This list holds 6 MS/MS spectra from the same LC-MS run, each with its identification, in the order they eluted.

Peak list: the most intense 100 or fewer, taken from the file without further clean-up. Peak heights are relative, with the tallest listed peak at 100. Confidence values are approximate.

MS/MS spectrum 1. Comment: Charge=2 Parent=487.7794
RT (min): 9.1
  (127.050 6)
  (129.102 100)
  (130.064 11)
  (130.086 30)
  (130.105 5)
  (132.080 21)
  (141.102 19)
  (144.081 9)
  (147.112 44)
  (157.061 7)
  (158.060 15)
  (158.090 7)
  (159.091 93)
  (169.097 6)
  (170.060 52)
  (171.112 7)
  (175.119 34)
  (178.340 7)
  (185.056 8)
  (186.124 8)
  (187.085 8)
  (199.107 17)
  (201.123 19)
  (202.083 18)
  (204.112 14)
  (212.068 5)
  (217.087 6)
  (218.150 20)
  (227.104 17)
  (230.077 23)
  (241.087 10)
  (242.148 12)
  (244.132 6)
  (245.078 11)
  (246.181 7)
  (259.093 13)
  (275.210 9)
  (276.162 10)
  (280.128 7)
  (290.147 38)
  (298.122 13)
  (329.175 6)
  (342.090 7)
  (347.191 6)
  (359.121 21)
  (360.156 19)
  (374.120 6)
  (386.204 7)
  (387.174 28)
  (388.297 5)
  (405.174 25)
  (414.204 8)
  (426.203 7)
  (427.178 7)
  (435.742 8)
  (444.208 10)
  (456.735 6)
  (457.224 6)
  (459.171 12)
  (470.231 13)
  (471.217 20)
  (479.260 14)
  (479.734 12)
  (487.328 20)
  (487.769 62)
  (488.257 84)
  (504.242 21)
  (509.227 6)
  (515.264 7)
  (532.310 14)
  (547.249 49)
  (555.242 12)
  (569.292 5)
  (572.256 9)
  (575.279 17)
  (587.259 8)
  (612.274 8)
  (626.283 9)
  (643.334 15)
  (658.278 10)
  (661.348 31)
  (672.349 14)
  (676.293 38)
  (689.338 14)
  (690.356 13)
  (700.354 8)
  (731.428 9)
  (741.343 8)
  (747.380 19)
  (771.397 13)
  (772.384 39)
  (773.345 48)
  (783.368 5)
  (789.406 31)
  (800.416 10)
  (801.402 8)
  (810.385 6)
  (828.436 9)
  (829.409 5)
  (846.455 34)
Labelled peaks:
y1	147.11
y2	275.21
y3	388.30
y6	731.43
y7	846.46
b2	244.13
b5	587.26
b6	700.35
b7	828.44
y1-18	129.10
y1-17	130.09
b2-17	227.10
precursor-17^2	479.26
y1-18+i	130.11
Best candidate: KDEDVLKK [90%]
Error: -0.2 ppm
Intensity explained: 17%
Organism: Mus musculus
Measured neutral mass: 973.544 Da

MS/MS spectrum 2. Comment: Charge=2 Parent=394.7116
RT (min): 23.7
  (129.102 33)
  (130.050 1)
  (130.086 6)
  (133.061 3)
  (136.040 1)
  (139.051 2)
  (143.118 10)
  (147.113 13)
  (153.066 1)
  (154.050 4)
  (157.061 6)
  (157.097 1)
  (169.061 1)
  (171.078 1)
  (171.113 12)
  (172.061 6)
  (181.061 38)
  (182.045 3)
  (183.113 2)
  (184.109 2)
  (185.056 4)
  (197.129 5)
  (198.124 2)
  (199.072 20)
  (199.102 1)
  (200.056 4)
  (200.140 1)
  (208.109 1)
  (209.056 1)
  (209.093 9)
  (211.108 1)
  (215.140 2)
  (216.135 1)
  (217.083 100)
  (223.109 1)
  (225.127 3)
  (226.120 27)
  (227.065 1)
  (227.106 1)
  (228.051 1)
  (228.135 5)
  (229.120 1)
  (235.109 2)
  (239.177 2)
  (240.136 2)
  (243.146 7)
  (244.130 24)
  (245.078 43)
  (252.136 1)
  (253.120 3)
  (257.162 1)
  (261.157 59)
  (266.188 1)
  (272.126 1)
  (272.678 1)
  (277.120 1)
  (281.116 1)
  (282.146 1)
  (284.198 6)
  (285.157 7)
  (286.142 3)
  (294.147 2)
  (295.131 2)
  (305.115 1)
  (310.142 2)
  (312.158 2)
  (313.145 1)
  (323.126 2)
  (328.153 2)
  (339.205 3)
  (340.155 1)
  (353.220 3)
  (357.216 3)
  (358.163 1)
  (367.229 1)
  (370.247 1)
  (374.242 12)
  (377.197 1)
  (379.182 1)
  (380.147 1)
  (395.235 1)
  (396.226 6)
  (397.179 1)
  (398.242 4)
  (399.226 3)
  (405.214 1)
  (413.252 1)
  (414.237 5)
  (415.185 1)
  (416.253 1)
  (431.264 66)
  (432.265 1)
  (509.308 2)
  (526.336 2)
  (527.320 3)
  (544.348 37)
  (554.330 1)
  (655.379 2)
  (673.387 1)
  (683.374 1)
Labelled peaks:
y1	147.11
y2	261.16
y3	374.24
y4	431.26
y4^2	216.14
y5	544.35
y5^2	272.68
y6	673.39
b2	245.08
b3	358.16
b4	415.19
y1-18	129.10
y1-17	130.09
y2-18	243.15
y2-17	244.13
y3-17	357.22
y4-18	413.25
y4-17	414.24
y5-17	527.32
y6-18	655.38
b2-18	227.07
b3-18	340.16
a2	217.08
int(LG-28)	143.12
int(LG)	171.11
int(LN-28)	200.14
int(LN)	228.14
int(LGL)	284.20
int(GLN)	285.16
int(LGLN)	398.24
y4+i	432.27
Best candidate: DELGLNK [99%]
Error: +1.3 ppm
Intensity explained: 68%
Organism: Mus musculus
Measured neutral mass: 787.409 Da

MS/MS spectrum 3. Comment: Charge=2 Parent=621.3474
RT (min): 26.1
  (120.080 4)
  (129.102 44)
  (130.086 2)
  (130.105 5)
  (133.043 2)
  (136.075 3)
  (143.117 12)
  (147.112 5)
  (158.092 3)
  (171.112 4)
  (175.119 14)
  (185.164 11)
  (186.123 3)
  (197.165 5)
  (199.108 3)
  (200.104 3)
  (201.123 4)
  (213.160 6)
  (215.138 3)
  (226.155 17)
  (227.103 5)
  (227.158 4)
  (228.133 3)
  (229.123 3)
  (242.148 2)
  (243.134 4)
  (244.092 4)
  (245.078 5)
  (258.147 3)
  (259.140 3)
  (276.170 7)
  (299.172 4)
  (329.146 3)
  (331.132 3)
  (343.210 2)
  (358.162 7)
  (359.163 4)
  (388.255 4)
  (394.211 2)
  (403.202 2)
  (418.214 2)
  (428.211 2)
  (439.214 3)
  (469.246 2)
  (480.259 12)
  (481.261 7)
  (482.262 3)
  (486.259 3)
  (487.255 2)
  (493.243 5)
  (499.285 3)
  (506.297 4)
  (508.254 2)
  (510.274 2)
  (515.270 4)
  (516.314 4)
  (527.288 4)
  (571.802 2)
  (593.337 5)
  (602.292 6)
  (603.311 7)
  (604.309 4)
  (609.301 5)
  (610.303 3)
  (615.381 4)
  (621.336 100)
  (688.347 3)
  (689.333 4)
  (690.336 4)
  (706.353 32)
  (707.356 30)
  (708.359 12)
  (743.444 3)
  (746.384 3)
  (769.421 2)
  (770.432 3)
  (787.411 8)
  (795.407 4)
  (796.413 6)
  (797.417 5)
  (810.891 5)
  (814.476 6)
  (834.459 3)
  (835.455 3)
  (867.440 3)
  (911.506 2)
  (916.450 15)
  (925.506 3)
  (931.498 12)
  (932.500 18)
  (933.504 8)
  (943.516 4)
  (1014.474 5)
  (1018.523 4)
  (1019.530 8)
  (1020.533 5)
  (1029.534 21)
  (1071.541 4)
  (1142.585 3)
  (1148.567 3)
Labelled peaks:
y1	147.11
y3	388.26
y4	516.31
y5	615.38
y6	743.44
y7	814.48
y8	943.52
b2	171.11
b3	299.17
b4	428.21
y1-18	129.10
y1-17	130.09
y2-17	258.15
y4-17	499.29
y8-18	925.51
y9-18^2	527.29
b6-18	609.30
a2	143.12
y1-18+i	130.11
b6-18+i	610.30
Best candidate: GIQEAQVQLQK [90%]
Error: +2.2 ppm
Intensity explained: 18%
Organism: Mus musculus
Measured neutral mass: 1240.680 Da

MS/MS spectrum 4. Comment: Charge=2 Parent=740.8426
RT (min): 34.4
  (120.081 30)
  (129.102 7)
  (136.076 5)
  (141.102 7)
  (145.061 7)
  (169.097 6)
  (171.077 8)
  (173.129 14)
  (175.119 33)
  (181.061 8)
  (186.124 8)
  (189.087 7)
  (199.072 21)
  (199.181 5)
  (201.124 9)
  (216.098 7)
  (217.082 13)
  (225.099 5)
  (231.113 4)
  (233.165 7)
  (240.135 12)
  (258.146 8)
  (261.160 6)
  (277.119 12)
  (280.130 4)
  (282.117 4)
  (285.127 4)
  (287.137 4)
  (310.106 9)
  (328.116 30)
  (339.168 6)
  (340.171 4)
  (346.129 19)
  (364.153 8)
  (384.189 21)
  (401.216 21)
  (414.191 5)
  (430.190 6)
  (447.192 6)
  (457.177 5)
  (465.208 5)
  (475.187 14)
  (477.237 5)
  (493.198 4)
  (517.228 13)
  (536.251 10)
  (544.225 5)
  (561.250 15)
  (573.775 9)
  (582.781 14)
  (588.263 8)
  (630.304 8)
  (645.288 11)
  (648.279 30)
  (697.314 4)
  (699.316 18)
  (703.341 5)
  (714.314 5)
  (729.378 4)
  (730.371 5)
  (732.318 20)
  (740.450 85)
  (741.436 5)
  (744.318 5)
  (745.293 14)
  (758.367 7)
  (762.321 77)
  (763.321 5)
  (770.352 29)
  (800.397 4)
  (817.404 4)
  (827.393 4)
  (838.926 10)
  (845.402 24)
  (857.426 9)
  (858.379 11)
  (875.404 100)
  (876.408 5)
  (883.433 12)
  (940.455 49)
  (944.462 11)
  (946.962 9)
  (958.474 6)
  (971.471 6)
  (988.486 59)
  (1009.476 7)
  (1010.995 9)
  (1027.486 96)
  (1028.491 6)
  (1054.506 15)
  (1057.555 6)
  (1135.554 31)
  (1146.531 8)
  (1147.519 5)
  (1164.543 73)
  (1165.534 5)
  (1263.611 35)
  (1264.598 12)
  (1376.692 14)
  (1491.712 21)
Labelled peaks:
y1	175.12
y3	401.22
y4	561.25
y5	648.28
y6	762.32
y7	875.40
y8	988.49
y9	1135.55
y10	1264.60
b2	217.08
b3	346.13
b4	493.20
y2-17	287.14
y3-17	384.19
y4-17	544.23
y6-18	744.32
y6-17	745.29
y7-17	858.38
y8-17	971.47
b2-18	199.07
b3-18	328.12
b4-18	475.19
b5-18	588.26
a2	189.09
precursor-17^2	732.32
int(FL-28)	233.17
int(FL)	261.16
int(EF)	277.12
int(SEF)	364.15
int(SEFL)	477.24
Imm-F	120.08
y6+i	763.32
y7+i	876.41
Best candidate: ESEFLLNSC(+57.02)PER [99%]
Error: +2.9 ppm
Intensity explained: 43%
Organism: Mus musculus
Measured neutral mass: 1479.671 Da

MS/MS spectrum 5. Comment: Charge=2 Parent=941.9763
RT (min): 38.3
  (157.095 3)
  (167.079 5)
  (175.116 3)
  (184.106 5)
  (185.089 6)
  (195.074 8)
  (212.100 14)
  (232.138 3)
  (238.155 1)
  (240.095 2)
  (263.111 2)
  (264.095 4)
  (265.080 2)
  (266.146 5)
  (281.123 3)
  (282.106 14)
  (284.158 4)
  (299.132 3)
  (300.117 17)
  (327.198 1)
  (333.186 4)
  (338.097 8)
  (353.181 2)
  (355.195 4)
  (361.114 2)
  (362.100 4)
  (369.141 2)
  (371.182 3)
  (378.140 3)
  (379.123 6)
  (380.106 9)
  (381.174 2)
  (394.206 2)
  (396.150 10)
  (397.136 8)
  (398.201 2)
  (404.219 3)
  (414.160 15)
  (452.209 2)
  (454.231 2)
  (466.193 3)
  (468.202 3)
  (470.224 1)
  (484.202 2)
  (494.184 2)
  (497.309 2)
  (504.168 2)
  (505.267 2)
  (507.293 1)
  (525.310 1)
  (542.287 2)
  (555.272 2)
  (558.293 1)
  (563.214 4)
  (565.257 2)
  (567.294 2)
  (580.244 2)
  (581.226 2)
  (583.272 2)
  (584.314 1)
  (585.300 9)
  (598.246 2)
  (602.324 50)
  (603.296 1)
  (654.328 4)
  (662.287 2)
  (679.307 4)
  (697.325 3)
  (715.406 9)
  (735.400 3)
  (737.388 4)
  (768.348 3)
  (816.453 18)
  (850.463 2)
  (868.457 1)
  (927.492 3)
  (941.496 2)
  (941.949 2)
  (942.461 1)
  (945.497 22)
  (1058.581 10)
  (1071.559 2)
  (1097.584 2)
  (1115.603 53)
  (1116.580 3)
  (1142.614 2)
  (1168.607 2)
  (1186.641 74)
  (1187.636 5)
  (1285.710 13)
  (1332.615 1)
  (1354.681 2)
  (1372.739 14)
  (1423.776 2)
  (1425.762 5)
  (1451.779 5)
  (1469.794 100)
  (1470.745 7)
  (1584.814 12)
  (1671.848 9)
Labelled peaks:
y1	175.12
y2	232.14
y3	333.19
y4	404.22
y5	505.27
y6	602.32
y7	715.41
y8	816.45
y9	945.50
y10	1058.58
y11	1115.60
y12	1186.64
y13	1285.71
y14	1372.74
y15	1469.79
y15^2	735.40
y16	1584.81
y17	1671.85
b2	212.10
b3	299.13
b4	414.16
b6	598.25
b8	768.35
y6-18	584.31
y6-17	585.30
y9-18	927.49
y11-18	1097.58
y15-18	1451.78
b2-17	195.07
b3-18	281.12
b3-17	282.11
b4-18	396.15
b4-17	397.14
b5-17	494.18
b6-17	581.23
b7-18	679.31
a2	184.11
int(PS-28)	157.10
int(PS-18)	167.08
int(PS)	185.09
int(PSV-18)	266.15
int(PSV)	284.16
int(PSD)	300.12
int(PSVA)	355.20
int(PSDPS)	484.20
int(PSDPSV)	583.27
y12+i	1187.64
Best candidate: NPSDPSVAGLETIPTATGR [99%]
Error: -2.7 ppm
Intensity explained: 80%
Organism: Mus musculus
Measured neutral mass: 1881.938 Da

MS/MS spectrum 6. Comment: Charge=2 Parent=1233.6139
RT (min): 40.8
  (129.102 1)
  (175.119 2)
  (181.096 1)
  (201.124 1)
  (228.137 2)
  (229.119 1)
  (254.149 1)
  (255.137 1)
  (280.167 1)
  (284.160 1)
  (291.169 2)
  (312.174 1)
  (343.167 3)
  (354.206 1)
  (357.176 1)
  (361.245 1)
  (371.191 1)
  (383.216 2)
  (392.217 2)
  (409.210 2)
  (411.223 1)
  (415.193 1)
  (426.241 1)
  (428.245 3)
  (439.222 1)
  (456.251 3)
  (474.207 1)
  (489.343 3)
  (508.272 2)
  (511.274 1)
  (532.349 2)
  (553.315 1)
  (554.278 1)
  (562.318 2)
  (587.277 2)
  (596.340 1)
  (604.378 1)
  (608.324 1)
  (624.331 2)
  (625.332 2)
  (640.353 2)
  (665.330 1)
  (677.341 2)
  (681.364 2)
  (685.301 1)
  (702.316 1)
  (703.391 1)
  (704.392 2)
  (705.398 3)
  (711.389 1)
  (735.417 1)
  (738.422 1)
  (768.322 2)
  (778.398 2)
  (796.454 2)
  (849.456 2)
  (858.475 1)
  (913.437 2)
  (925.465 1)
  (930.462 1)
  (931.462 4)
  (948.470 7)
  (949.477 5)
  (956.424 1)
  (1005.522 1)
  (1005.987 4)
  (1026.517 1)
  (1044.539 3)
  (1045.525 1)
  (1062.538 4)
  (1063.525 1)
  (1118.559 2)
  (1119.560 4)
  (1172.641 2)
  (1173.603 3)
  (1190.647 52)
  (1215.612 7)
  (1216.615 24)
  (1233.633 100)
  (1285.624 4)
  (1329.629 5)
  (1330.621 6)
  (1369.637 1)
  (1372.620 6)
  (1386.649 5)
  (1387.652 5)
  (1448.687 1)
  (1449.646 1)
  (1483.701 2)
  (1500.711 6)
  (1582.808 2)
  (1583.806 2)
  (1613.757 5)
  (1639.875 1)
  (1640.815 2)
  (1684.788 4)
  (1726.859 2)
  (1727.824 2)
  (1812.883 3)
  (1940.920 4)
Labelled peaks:
y1	175.12
y2	312.17
y3	383.22
y5	553.32
y6	640.35
y8	796.45
y13	1285.62
y14	1372.62
y15	1500.71
y16	1613.76
y18	1812.88
y19	1940.92
y22^2	1119.56
b2	229.12
b17	1727.82
y15-17	1483.70
y21-17^2	1062.54
b4-18	409.21
b5-18	508.27
a2	201.12
Best candidate: DLPTVQQALQSGSSEEGVSAVAHR [99%]
Error: -0.6 ppm
Intensity explained: 14%
Organism: Mus musculus
Measured neutral mass: 2465.213 Da

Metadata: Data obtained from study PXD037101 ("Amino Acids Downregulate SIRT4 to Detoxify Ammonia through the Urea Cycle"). Origin (species): Mus musculus. Conditions of this sample: material: liver; extract: carbamyl-lysine peptide immunoenrichment. Enzyme used for proteolysis: trypsin. Setup: Orbitrap Fusion Lumos, HCD.